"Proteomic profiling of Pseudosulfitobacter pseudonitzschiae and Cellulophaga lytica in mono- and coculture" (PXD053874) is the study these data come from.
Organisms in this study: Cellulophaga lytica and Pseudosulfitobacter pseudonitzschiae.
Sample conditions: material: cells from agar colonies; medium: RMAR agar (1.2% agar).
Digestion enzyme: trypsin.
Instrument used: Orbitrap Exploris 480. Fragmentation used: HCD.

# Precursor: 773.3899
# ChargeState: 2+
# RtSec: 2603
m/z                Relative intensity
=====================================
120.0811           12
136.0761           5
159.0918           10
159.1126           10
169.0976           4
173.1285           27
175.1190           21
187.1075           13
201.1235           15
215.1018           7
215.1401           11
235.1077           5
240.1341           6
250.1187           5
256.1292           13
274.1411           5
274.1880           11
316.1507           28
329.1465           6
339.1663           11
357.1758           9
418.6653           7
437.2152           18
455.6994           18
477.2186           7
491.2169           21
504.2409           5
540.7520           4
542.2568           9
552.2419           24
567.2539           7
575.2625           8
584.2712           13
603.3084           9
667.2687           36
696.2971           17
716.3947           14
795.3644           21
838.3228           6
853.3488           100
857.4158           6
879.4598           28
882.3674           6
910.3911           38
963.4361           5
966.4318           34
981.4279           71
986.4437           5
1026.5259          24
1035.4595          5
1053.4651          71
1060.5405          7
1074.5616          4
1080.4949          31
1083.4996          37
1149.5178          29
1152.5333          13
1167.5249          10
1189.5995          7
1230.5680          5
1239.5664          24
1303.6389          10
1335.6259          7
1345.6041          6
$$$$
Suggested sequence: EINYFYLVDDVR [0.90]
Formula: C72H104N16O22
Theoretical neutral mass: 1544.7511 Da
Mass error: +9.1 ppm
Protein match: Putative cysteine ligase BshC (bshC, F0RH24)
Location: 278-289
Organism: Cellulophaga lytica
Measured neutral mass: 1544.765 Da
Fragment annotation: 120.0811 [immonium F], 136.0761 [immonium Y], 175.1190 [y(1)], 215.1401 [a(2)], 274.1880 [y(2)], 339.1663 [b(3)-18], 357.1758 [b(3)], 504.2409 [y(4)], 603.3084 [y(5)], 716.3947 [y(6)], 879.4598 [y(7)], 1026.5259 [y(8)], 1189.5995 [y(9)], 1303.6389 [y(10)]